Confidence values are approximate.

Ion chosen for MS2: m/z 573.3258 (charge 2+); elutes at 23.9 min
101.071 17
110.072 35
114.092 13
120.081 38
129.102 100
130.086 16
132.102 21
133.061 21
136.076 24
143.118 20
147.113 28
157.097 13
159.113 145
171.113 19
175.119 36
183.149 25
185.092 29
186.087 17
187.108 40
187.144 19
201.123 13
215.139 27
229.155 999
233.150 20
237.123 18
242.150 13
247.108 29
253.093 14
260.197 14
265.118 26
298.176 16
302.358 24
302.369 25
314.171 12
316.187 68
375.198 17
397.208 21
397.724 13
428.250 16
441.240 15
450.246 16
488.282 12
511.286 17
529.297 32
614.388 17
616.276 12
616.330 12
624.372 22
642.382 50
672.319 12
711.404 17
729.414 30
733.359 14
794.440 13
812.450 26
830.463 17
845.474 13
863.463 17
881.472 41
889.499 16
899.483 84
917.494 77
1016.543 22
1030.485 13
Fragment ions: 114.092 y1-H2O, 132.102 y1, 157.097 internal-SP-CO, 185.092 internal-SP, 187.144 internal-TI-CO, 201.123 internal-IS, 215.139 internal-TI, 229.155 y2, 298.176 y3-H2O, 316.187 y3, 428.250 b4, 450.246 b9-H2O(2+), 511.286 b5-H2O, 529.297 b5, 614.388 a6, 624.372 b6-H2O, 642.382 b6, 711.404 b7-H2O, 729.414 b7, 812.450 b8-H2O, 830.463 b8, 889.499 a9, 899.483 b9-H2O, 917.494 b9
Putative peptide: KVEATISTSPL
P(correct): 99%
Next best: none close
Modified residues: none
Chemical formula: C50H88N12O18
Calculated mass: 1144.6340 Da
Error: +2.7 ppm
Cleavages seen: 7 of 10
Measured neutral mass: 1144.637 Da
Termini: one end was not made by the enzyme

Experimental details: Species sampled: Legionella pneumophila. The proteins were cleaved with trypsin. Instrument used: Q Exactive. Fragmentation used: HCD.